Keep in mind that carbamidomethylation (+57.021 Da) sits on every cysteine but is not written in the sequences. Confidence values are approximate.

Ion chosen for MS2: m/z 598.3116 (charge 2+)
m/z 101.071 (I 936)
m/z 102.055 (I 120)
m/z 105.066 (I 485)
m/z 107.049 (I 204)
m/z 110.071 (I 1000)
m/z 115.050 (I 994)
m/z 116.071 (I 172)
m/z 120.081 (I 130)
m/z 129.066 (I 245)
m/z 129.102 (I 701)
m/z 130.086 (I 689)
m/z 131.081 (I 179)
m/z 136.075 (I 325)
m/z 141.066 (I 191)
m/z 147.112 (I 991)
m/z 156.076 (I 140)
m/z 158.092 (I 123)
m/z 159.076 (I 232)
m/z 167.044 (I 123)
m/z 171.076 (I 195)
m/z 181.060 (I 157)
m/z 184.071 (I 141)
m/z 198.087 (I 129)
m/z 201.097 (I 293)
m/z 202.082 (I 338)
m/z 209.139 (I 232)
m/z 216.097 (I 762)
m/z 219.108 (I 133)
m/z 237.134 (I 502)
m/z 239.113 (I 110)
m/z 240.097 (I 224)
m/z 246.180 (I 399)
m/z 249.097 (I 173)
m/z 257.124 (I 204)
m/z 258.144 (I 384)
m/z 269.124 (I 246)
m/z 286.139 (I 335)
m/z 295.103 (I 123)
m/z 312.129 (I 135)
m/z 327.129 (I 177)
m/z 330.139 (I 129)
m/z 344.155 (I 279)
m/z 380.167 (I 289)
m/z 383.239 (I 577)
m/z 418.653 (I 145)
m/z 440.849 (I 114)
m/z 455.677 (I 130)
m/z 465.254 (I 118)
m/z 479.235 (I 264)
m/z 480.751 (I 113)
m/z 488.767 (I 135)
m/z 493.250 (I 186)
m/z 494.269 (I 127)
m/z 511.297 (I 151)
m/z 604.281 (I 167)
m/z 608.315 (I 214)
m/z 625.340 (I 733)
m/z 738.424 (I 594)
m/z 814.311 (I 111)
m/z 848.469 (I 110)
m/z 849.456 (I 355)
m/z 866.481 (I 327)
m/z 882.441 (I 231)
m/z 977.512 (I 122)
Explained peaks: 147.112 y1 +K; 246.180 y2 +V; 383.239 y3 +H; 511.297 y4 +Q; 625.340 y5 +N; 738.424 y6 +I; 866.481 y7 +Q; 115.050 b1 +(carb)-A; 202.082 b2 +S; 330.139 b3 +Q; 129.102 y1-H2O; 130.086 y1-NH3; 494.269 y4-NH3; 608.315 y5-NH3; 849.456 y7-NH3; 977.512 y8-NH3; 184.071 b2-H2O; 312.129 b3-H2O; 198.087 internal-SQ-H2O; 209.139 internal-HV-CO; 216.097 internal-SQ; 237.134 internal-HV; 257.124 internal-QQ; 344.155 internal-SQQ; 380.167 internal-NQH; 479.235 internal-NQHV; 493.250 internal-INQH; 101.071 imm. Q; 110.071 imm. H
Sequence: (carb)-ASQQINQHVK (high)
Calculated mass: 1194.6105 Da
Bond coverage: 9 of 9
Protein match: Corticosteroid-binding globulin (Serpina6, P31211)
Residues: 158-167
Precursor neutral mass: 1194.609 Da
Order taken from the database: none

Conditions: Sample from Rattus norvegicus. For digestion, trypsin was used.